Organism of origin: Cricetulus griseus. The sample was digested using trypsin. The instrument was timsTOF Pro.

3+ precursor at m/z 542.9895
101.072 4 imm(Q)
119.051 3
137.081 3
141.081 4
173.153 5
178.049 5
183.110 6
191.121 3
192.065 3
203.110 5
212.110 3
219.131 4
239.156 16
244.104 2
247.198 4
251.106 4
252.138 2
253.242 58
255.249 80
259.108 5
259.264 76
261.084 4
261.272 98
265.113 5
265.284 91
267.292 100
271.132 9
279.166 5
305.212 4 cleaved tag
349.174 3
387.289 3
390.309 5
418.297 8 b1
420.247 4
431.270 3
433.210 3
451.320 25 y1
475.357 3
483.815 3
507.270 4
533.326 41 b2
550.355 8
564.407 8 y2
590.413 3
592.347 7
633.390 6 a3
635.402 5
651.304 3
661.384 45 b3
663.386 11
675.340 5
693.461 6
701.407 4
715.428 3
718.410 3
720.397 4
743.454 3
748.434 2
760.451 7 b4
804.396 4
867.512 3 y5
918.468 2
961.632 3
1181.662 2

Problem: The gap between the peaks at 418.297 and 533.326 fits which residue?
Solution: A difference of 115.029 is observed; it matches aspartate (D), residue mass 115.027.

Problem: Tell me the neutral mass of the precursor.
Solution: 1625.947 Da, from (m/z − 1.00728) × 3.

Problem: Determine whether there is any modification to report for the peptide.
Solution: Yep: a TMTpro tag on the N-terminus and a TMTpro tag on K9.

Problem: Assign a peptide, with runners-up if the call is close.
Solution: [TMTpro]-LDQVSSEIK[TMTpro]
Probability correct: 99%
Could also be: none found